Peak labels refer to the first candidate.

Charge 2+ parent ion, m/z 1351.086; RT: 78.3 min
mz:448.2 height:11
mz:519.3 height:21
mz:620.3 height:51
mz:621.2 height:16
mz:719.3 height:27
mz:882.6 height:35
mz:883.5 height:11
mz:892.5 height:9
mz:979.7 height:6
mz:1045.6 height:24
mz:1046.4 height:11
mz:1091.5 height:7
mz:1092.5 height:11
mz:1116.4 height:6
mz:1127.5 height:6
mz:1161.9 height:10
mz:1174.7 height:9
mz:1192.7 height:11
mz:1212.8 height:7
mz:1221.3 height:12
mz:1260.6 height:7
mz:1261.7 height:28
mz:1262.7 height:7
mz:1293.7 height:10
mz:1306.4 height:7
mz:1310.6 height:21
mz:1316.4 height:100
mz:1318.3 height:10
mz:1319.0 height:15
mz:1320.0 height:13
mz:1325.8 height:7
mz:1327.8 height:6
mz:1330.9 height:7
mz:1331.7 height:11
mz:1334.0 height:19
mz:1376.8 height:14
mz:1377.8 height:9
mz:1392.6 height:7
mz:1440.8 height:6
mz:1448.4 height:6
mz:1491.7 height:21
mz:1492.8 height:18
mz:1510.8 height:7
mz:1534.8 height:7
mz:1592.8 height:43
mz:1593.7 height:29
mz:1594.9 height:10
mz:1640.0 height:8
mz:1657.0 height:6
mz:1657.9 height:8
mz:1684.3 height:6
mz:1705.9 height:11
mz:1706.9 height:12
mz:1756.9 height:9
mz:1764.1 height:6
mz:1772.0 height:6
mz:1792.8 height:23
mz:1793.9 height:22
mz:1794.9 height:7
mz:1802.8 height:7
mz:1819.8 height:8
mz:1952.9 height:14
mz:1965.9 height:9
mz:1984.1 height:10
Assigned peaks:
ion	m/z
y4	448.2
y5	519.3
y6	620.3
y6 iso1	621.2
y7	719.3
y8	882.6
y8 iso1	883.5
b7-NH3	892.5
b8-NH3	979.7
y9	1045.6
y9 iso1	1046.4
b9-NH3	1092.5
y10	1174.7
b10-H2O	1192.7
y21++	1221.3
y11	1261.7
y11 iso1	1262.7
b11	1325.8
y12	1376.8
y12 iso1	1377.8
b12	1440.8
y13	1491.7
y13 iso1	1492.8
b13-NH3	1510.8
y14	1592.8
y14 iso1	1593.7
b14	1657.0
b14 iso1	1657.9
y15	1705.9
y15 iso1	1706.9
y16	1792.8
y16 iso1	1793.9
b15-NH3	1802.8
b15	1819.8
y17	1952.9
b16-NH3	1965.9
Candidates: {"IM(+15.99)FINNC(+57.02)SLTDDSEYYVTAGDEK": "99%"}
Elemental formula: C115H173N27O44S2 | Calculated monoisotopic mass: 2700.1571 Da | Intensity explained: 62% | Cleavages seen: 15 of 22 | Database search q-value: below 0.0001 | Taxon: Mus musculus | Measured neutral mass: 2700.157 Da | Residues the ladder does not order: I1-M2, F3-N6, G20-K23

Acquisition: Sample from Mus musculus. Experimental condition: strain: C57BL/6J; material: soleus muscle; treatment: hypergravity. The digest was prepared with trypsin. What were the spectra measured on? LTQ Orbitrap Elite. Expect fragment mass errors of up to 0.5 m/z.